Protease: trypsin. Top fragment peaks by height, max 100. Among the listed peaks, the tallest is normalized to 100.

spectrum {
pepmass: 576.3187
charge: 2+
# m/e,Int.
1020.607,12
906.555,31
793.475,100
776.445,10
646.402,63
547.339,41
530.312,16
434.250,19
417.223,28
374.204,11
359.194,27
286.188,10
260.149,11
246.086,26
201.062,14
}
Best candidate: MNLFVLMKR (50%); else MNIFVLMKR (50%)
Interpreted peaks, assuming the first: 434.250 is y3 | 547.339 is y4 | 646.402 is y5 | 793.475 is y6 | 906.555 is y7 | 1020.607 is y8 | 286.188 is y2-NH3 | 417.223 is y3-NH3 | 530.312 is y4-NH3 | 776.445 is y6-NH3